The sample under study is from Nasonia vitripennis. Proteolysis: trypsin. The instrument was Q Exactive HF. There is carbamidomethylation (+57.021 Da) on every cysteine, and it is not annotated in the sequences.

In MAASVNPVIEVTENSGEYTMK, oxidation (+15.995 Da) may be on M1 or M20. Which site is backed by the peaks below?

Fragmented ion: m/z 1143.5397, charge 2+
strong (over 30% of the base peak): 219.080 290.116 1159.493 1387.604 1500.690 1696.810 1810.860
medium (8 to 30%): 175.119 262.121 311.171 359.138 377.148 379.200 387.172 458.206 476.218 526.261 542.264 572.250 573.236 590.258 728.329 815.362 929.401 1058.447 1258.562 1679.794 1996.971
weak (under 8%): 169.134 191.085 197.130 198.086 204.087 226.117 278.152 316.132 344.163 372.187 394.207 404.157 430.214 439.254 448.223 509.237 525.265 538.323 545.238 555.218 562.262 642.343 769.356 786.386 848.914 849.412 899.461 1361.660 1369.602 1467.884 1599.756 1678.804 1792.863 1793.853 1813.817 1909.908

Modified at M1: M[+15.9949]AASVNPVIEVTENSGEYTMK. ion(s): b2 at 219.080, y12 at 1387.604 and y15 at 1696.810 | fits: M1 | does not fit: M20.

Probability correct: 99%
Assignments: internal PV-CO (169.134) | a2 (191.085) | internal PV (197.130) | b2 (219.080) | b3-CH4SO (226.117) | a3 (262.121) | y2 (278.152) | b3 (290.116) | internal VNP (311.171) | b4-H2O (359.138) | internal ASVN (372.187) | b4 (377.148) | y3 (379.200) | internal PVIE (439.254) | a5 (448.223) | b5-H2O (458.206) | b5 (476.218) | b6-CH4SO (526.261) | internal PVIEV (538.323) | y4 (542.264) | a6 (562.262) | b6-H2O (572.250) | b6-NH3 (573.236) | b6 (590.258) | y6 (728.329) | b8-NH3 (769.356) | b8 (786.386) | y7 (815.362) | y15^2+ (848.914) | y15^2+ isotope (849.412) | b9 (899.461) | y8 (929.401) | y9 (1058.447) | y10 (1159.493) | y11 (1258.562) | y12-H2O (1369.602) | y12 (1387.604) | y13 (1500.690) | y14 (1599.756) | y15-H2O (1678.804) | y15-NH3 (1679.794) | y15 (1696.810) | y16 (1810.860) | y17 (1909.908) | y18 (1996.971)